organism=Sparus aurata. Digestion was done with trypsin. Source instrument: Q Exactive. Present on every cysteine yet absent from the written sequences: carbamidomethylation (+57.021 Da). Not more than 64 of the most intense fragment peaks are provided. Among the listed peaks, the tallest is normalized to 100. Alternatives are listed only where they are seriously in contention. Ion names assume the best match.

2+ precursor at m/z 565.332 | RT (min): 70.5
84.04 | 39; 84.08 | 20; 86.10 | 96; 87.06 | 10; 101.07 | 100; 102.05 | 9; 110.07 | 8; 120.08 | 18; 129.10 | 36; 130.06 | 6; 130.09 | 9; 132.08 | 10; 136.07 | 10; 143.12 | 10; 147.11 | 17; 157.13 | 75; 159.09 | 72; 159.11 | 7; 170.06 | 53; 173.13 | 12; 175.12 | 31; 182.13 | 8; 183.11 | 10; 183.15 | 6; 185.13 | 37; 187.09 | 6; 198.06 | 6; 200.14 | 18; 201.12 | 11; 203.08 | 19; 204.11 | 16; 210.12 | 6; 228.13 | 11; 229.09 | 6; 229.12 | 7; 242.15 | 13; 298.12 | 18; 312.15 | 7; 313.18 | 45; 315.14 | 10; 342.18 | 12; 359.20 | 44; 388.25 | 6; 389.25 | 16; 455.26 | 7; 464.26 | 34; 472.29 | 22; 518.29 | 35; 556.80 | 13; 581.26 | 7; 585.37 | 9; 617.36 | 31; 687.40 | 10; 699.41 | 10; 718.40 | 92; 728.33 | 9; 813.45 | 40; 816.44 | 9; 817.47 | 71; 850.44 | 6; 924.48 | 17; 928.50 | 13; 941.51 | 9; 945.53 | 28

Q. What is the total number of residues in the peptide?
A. 10 residues long.

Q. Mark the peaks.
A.
175.12,y1 +R
389.25,y3 +TL
518.29,y4 +E
617.36,y5 +V
718.40,y6 +T
817.47,y7 +V
945.53,y8 +Q
185.13,b2 +AL
313.18,b3 +Q
928.50,y8-NH3
464.26,y8-H2O^2
157.13,a2
173.13,VT-CO internal
183.11,VT-H2O internal
200.14,QV-CO internal
201.12,VT internal
228.13,QV internal
229.12,VE internal
242.15,LQ internal
84.04,imm. E-H2O
86.10,imm. L/I
101.07,imm. Q
102.05,imm. E

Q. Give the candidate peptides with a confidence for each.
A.
  ALQVTVETLR (almost certain)
Likely co-fragmented peptide: WQNNLLPSR (2+, m/z 564.30): b2 315.14, y3 359.20, y4 472.29, y5 585.37, y6 699.41, y7 813.45, y8 941.51